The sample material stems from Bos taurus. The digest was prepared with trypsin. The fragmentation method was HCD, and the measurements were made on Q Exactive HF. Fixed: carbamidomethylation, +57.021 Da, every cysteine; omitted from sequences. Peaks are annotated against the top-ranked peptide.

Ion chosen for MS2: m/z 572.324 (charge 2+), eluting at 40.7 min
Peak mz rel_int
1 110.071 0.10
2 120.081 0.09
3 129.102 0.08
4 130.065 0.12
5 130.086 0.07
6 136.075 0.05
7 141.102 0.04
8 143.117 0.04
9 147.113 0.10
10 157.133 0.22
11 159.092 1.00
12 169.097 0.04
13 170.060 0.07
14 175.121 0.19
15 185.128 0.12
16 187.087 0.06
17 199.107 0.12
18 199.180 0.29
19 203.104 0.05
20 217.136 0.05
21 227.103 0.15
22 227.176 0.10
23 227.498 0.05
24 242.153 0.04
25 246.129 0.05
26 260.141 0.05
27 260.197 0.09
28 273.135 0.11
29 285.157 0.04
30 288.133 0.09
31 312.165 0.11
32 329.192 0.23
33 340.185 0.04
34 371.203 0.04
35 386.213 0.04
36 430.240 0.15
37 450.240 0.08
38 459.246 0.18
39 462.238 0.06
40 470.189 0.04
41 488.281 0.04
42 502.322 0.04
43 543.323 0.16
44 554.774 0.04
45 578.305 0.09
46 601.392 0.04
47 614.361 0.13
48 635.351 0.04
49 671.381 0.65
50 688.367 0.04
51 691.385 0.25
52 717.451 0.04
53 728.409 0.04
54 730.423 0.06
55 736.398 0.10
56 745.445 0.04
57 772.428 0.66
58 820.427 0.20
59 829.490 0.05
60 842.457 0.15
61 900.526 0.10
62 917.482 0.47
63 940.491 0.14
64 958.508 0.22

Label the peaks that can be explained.
y1 (175.12) | y3 (450.24) | y4 (578.31) | y5 (691.39) | y6 (820.43) | y7 (917.48) | y7²⁺ (459.25) | b2 (227.18) | a2 (199.18) | internal IPE (340.19) | Imm-F (120.08)

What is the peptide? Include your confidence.
IIPELQFQR (very likely, 90%)
Further peaks fit a co-eluting peptide: ALWTGALTPGR (2+), giving b2 (185.13) | y3 (329.19) | y4 (430.24) | y5 (543.32) | y6 (614.36) | y7 (671.38) | y8 (772.43) | y9 (958.51)